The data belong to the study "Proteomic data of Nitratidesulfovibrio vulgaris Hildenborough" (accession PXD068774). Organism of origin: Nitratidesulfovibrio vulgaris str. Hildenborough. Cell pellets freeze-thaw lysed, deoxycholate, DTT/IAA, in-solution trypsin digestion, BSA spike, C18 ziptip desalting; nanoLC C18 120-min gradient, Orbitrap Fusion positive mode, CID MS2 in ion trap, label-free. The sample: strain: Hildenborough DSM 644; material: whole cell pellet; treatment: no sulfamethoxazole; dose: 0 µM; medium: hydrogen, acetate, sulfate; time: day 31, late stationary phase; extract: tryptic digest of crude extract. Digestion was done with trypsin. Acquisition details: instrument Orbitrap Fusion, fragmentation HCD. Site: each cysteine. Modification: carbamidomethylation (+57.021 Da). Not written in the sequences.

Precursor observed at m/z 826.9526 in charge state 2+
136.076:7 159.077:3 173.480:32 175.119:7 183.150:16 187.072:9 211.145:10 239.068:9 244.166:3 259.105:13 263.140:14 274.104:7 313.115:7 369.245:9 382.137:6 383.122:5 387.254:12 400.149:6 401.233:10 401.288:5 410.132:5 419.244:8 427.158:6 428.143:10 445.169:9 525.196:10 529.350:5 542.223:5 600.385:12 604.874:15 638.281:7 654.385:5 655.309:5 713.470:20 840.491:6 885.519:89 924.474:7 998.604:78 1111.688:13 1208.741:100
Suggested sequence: DASGNPILGDIAQLLR
Chance of being right: 0.99
Modified residues: none
Error: +0.8 ppm
Backbone bonds with an ion: 11 of 15
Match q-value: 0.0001
Taxon: Nitratidesulfovibrio vulgaris
Measured neutral mass: 1651.891 Da
Order not shown by the fragments: D1-A2, G4-N5, G9-D10
Peak labels:
| m/z | ion |
|---|---|
| 159.077 | a2 |
| 175.119 | y1 |
| 183.150 | int. PI-CO |
| 187.072 | b2 |
| 211.145 | int. PI |
| 259.105 | int. SGN |
| 274.104 | b3 |
| 313.115 | b4-H2O |
| 401.288 | y3 |
| 427.158 | b5-H2O |
| 428.143 | b5-NH3 |
| 445.169 | b5 |
| 525.196 | b6-NH3 |
| 529.350 | y4 |
| 542.223 | b6 |
| 600.385 | y5 |
| 604.874 | y11^2 |
| 638.281 | b7-NH3 |
| 655.309 | b7 |
| 713.470 | y6 |
| 885.519 | y8 |
| 998.604 | y9 |
| 1111.688 | y10 |
| 1208.741 | y11 |